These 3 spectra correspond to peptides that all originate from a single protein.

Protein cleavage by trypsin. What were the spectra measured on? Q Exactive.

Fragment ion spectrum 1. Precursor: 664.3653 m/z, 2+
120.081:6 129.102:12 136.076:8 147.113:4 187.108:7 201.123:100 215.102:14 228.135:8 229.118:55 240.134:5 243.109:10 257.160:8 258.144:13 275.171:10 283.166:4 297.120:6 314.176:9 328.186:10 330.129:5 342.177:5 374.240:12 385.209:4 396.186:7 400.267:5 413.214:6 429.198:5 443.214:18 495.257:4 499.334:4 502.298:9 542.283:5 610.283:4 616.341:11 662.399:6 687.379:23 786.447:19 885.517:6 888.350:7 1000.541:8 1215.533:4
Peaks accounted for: 129.10 (y1-H2O); 147.11 (y1); 187.11 (int. VD-CO); 201.12 (a2); 215.10 (int. VD); 228.14 (int. VQ); 229.12 (b2); 243.11 (int. ANG); 257.16 (y2-H2O); 258.14 (y2-NH3); 275.17 (y2); 328.19 (b3); 342.18 (int. VANG); 374.24 (y3); 385.21 (int. DVVA); 443.21 (b4); 502.30 (y5); 542.28 (b5); 616.34 (y6); 687.38 (y7); 786.45 (y8); 885.52 (y9); 1000.54 (y10)
Putative peptide: DIVDVVANGAVQK
Conf.: 0.99

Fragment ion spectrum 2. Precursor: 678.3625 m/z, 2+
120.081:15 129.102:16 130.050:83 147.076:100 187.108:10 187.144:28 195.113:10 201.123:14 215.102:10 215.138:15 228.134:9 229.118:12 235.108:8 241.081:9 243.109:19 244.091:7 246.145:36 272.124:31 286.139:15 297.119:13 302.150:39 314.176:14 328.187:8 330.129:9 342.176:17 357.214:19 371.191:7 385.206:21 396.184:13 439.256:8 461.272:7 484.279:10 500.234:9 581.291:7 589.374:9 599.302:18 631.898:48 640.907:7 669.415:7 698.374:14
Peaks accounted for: 129.10 (a2); 130.05 (y1-NH3); 147.08 (y1); 187.11 (int. VD-CO); 215.10 (int. VD); 228.13 (y2-H2O); 229.12 (y2-NH3); 243.11 (int. ANG); 246.15 (y2); 272.12 (b3); 286.14 (int. GDI); 328.19 (int. DIV); 342.18 (int. VANG); 357.21 (a4); 385.21 (b4); 484.28 (b5); 581.29 (b6-H2O); 599.30 (b6); 698.37 (b7)
Putative peptide: VGDIVDVVANGAVQ
Conf.: 0.99

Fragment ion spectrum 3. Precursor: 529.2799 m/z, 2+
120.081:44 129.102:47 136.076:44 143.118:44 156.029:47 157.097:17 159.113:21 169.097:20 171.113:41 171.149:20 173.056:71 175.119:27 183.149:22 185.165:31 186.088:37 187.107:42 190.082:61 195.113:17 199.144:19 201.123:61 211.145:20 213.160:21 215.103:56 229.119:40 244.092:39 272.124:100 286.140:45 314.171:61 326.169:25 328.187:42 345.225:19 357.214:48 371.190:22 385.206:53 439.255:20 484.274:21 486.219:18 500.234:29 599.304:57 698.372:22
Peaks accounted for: 129.10 (a2); 157.10 (b2); 173.06 (y2-NH3); 190.08 (y2); 244.09 (y3-NH3); 272.12 (b3); 286.14 (int. GDI); 314.17 (int. VDV); 328.19 (int. DIV); 357.21 (a4); 385.21 (b4); 484.27 (b5); 599.30 (b6); 698.37 (b7)
Putative peptide: VGDIVDVVANG
Conf.: 0.99

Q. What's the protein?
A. 60S ribosomal protein L21-A (AA0117_g11844, A0A177E366, Alternaria alternata).

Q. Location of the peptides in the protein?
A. VGDIVDVVANG (36-46), VGDIVDVVANGAVQ (36-49), DIVDVVANGAVQK (38-50).

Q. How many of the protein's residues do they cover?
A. That is 15 of 160 residues, so 9%.